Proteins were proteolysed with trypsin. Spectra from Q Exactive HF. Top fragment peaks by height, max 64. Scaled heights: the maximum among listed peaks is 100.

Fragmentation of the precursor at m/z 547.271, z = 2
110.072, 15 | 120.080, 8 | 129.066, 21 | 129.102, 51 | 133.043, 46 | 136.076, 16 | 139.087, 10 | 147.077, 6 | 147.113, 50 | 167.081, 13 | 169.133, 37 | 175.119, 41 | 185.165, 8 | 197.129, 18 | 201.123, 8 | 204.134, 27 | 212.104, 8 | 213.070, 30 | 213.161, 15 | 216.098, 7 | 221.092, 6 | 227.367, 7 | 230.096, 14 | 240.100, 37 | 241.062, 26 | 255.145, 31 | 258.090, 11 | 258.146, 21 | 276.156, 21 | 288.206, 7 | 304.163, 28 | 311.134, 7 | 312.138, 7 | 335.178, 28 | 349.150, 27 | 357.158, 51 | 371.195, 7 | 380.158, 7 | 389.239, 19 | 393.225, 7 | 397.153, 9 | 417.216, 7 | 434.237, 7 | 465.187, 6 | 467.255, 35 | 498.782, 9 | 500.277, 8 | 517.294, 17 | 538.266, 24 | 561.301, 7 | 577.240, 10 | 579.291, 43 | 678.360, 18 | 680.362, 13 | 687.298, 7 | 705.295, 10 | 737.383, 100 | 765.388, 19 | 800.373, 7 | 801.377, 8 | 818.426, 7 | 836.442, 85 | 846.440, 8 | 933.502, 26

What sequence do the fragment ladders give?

With a charge of 2+, the precursor at m/z 547.271 amounts to 1092.527 Da as a neutral molecule.

The y-ion series, read from the C-terminus, with a start of 19.018 (water plus a proton):
y1 147.113: +128.095 = K
y2 276.156: +129.043 = E
y3 389.239: +113.083 = L/I
y4 517.294: +128.055 = Q
y5 680.362: +163.068 = Y
y6 737.383: +57.021 = G
y7 836.442: +99.059 = V
y8 933.502: +97.060 = P
What remains between the final y ion and the whole peptide (MH+)? 160.03 = C(+57.02)

The b ions, taken from the N-terminus, build up from a proton (1.007):
b2 258.090: +257.083 = a gap (could be C(+57.02) + P, or E + Q, in either order)
b3 357.158: +99.068 = V
b5 577.240: +220.082 = a gap (could be G + Y, in either order)
b6 705.295: +128.055 = Q
Gap between the last b ion and the whole peptide (MH+, less water): 370.23 = residues not identified by this step

C(cam)PVGYQLEK, calculated mass 1092.527 Da, is the peptide that was matched. The mass differences alone cannot distinguish L from I.

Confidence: 0.99
Marked peaks:
129.102: y1-H2O
133.043: a1
136.076: immonium Y
147.113: y1
169.133: int PV-CO
197.129: int PV
221.092: int GY
230.096: a2
258.090: b2
258.146: y2-H2O
276.156: y2
349.150: int GYQ
357.158: b3
371.195: int QLE
389.239: y3
417.216: int PVGY
467.255: y8^2
500.277: y4-NH3
517.294: y4
538.266: precursor-H2O^2
577.240: b5
680.362: y5
687.298: b6-H2O
705.295: b6
737.383: y6
800.373: b7-H2O
836.442: y7
933.502: y8